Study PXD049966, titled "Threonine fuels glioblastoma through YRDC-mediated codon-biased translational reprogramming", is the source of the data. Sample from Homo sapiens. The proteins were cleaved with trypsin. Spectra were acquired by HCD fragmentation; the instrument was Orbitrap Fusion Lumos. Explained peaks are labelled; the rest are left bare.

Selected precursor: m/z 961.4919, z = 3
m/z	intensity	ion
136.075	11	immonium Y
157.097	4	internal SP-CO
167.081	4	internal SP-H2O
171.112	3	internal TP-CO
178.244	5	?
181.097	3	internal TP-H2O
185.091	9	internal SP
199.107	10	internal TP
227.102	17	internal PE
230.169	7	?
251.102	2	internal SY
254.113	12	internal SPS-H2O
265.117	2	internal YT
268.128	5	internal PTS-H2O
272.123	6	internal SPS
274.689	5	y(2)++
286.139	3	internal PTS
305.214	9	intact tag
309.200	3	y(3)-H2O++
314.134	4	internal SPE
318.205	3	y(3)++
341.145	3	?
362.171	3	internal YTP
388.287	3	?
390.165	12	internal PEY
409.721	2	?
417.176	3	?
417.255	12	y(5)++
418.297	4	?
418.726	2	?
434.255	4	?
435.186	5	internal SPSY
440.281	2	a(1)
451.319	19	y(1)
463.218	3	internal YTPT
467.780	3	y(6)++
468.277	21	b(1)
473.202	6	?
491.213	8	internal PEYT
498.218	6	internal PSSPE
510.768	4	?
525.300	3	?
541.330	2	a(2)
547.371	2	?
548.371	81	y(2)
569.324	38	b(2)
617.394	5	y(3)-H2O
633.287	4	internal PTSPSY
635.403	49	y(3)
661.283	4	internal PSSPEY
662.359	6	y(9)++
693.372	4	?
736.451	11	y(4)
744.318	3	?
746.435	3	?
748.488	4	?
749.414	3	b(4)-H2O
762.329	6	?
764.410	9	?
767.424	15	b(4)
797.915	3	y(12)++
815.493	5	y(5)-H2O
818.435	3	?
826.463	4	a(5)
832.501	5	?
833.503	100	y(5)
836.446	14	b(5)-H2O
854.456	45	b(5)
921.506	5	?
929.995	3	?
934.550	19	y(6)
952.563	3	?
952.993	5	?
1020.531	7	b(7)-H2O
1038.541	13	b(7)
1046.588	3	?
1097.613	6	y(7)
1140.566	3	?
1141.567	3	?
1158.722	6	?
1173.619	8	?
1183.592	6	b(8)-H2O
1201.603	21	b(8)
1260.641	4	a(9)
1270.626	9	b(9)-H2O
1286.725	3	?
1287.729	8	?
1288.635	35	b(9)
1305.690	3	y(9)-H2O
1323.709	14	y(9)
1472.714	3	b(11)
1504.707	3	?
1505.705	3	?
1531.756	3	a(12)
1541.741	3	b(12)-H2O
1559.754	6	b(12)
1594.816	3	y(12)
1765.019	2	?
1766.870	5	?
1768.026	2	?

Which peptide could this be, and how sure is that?
(tmtpro)-YTPTSPSYSPSSPEYTPTSPK(tmtpro), probability 99%
Probably mixed in: (tmtpro)-EASTAPLAQIPSK(tmtpro) [z=2] - b(4) 693.372, y(4) 748.488, b(5) 764.410, b(10) 1286.725